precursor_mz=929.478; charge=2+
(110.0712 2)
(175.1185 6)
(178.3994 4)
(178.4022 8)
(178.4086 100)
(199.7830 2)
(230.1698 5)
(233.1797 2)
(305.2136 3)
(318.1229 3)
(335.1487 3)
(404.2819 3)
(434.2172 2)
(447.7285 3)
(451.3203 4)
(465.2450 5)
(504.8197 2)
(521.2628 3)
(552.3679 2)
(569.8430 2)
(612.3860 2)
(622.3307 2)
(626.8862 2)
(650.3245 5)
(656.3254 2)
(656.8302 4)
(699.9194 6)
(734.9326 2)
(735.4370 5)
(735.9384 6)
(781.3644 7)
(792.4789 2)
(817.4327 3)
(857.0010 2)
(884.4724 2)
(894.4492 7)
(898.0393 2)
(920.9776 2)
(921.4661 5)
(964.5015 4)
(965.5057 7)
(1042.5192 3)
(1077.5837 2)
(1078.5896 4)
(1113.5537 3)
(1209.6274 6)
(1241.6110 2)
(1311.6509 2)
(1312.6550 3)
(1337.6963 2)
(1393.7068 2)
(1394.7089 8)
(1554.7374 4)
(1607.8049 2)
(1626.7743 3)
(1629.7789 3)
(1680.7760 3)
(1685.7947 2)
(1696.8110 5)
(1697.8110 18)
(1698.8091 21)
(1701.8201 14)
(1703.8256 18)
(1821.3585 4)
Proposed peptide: (tmtpro)-C(cam)GQMIFAQALVC(cam)R 0.90
Modified residues: a TMTpro tag on the N-terminus, carbamidomethylation on C1 and carbamidomethylation on C12 | Calculated monoisotopic mass: 1856.9384 Da | From protein: Cysteine protease ATG4B (ATG4B, Q9Y4P1) | Residues: 78-90 | Species: Homo sapiens | Neutral mass: 1856.941 Da | Order not fixed by the main ion series: G2-Q3, A7-A9
Labelled peaks: {"175.12": "y1", "305.21": "whole tag", "318.12": "y2-NH3", "335.15": "y2", "434.22": "y3", "465.25": "b1", "622.33": "a3", "650.32": "b3", "781.36": "b4", "817.43": "y7", "894.45": "b5", "964.50": "y8", "1077.58": "y9", "1311.65": "b9", "1312.66": "b9 13C", "1393.71": "y12"}

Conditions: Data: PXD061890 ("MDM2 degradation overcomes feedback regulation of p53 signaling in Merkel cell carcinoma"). Origin (species): Homo sapiens. Protein cleavage by trypsin. The instrument in this experiment was Orbitrap Fusion Lumos; ions were fragmented by HCD.